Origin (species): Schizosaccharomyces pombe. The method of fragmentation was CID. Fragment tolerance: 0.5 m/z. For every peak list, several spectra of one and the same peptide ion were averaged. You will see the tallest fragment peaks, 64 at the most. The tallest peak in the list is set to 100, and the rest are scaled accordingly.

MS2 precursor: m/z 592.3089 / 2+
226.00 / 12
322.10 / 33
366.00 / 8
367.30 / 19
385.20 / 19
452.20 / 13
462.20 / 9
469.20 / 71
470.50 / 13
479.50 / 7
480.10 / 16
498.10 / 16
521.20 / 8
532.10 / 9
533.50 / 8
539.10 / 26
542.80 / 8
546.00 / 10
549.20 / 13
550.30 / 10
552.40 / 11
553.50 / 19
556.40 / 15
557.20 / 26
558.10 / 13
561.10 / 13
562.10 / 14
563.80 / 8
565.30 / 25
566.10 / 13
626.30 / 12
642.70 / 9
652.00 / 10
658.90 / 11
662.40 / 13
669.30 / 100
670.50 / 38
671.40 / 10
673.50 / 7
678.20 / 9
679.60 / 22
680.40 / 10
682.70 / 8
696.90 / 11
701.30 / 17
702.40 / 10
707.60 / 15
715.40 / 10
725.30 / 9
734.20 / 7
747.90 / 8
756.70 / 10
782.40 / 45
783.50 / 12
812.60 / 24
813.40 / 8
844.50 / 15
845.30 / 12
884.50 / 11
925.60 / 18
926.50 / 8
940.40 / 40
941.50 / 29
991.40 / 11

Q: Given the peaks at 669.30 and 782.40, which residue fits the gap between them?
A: The gap equals 113.10 and corresponds to leucine or isoleucine (L/I), which has a residue mass of 113.08.

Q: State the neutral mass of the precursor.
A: Computed: 1182.603 Da. Method: (m/z − 1.00728) × 2.

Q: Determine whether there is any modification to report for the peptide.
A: No, none.

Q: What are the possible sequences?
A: QDGTLSLFFR
Certainty: confident

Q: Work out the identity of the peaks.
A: {"y5": 669.30, "y3": 469.20, "y6": 782.40, "y8": 940.40, "y2": 322.10, "y8 iso1": 941.50, "y4-NH3": 565.30, "y3-NH3": 452.20, "b2-H2O": 226.00, "y6 iso1": 783.50, "b9-H2O": 991.40, "b7": 715.40}

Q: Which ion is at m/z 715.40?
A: Identity of m/z 715.40: b7 - the first 7 residues (QDGTLSL), charge 1+.

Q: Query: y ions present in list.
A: y2, y3, y5, y6 and y8.

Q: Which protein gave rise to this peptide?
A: tRNA N(3)-methylcytidine methyltransferase trm141 (trm141, O74386), residues 193 to 202.

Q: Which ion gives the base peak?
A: The signal at m/z 669.30 is annotated y5: the last 5 residues (SLFFR), charge 1+.